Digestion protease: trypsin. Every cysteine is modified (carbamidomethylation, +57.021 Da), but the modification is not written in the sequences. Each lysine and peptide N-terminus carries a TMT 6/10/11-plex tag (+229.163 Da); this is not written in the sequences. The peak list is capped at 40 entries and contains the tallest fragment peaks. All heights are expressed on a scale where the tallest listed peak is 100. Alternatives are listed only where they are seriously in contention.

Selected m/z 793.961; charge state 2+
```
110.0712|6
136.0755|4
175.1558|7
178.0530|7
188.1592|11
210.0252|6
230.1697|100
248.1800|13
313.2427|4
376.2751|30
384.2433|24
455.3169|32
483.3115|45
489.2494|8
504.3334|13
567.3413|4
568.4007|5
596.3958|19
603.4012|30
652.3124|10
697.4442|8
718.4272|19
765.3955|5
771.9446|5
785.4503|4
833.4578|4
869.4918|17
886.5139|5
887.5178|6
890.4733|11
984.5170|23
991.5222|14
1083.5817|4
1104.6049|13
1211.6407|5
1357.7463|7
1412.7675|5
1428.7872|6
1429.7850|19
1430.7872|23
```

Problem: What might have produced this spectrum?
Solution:
#1 PGVITGDDVQK (0.99)

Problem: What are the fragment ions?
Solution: y1 376.2751, y2 504.3334, y3 603.4012, y4 718.4272, y5 833.4578, y6 890.4733, y7 991.5222, y8 1104.6049, b2 384.2433, b3 483.3115, b4 596.3958, b5 697.4442, b7 869.4918, b8 984.5170, b9 1083.5817, b10 1211.6407, a3 455.3169, a4 568.4007, prec-17^2+ 785.4503, intact tag 230.1697